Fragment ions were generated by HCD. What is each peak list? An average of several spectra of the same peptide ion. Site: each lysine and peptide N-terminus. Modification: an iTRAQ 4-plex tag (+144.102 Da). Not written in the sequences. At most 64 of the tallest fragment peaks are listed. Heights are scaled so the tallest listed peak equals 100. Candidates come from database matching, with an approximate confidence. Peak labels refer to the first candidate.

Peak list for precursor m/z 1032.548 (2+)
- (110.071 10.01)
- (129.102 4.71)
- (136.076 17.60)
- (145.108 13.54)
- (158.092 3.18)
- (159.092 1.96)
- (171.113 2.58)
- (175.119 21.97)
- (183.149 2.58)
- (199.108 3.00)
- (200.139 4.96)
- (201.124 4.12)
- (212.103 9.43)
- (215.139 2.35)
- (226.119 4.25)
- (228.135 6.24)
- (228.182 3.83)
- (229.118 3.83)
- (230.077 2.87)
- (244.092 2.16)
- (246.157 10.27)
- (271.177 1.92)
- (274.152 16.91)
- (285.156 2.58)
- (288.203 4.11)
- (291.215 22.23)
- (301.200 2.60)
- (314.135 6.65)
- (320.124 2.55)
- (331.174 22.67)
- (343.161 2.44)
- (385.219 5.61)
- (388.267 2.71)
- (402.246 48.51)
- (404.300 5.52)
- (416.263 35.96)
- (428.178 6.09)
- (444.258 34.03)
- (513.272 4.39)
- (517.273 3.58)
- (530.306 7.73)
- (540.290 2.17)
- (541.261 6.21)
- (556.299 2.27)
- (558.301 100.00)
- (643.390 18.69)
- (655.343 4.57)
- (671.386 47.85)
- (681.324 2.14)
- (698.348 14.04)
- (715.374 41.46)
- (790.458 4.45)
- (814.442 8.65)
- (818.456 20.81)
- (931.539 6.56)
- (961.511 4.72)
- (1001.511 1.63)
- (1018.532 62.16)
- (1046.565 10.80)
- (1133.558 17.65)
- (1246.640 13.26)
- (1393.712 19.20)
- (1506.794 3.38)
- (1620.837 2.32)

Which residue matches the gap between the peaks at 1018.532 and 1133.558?
With a residue mass of 115.027, aspartate (D) matches the gap of 115.026.

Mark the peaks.
b4 (558.301), y9 (1018.532), y3 (402.246), b5 (671.386), y6 (715.374), a3 (416.263), b3 (444.258), b2 (331.174), y1 (175.119), b6 (818.456), y12 (1393.712), a5 (643.390), y10 (1133.558), b1 (274.152), y6-NH3 (698.348), tag ion (145.108), y11 (1246.640), b8 (1046.565), a1 (246.157), y7 (814.442), a4 (530.306), internal-PTD (314.135), b7 (931.539), internal-IN (228.135), internal-PTDNL (541.261), internal-PTDN (428.178), y3-NH3 (385.219), internal-IN-CO (200.139), y8 (961.511), a6 (790.458), internal-LD-CO (201.124), y2 (288.203), internal-LD (229.118), y4 (517.273), y13 (1506.794), y1-NH3 (158.092), internal-PT (199.108), internal-DN (230.077), internal-GIN (285.156), internal-GI (171.113), internal-DGF (320.124), internal-DNL (343.161), y14 (1620.837), b4-H2O (540.290), y2-NH3 (271.177), y9-NH3 (1001.511)

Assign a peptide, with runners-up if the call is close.
EGINIFLDGFVPTDNLR (99%)

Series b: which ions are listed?
b1, b2, b3, b4, b5, b6, b7 and b8.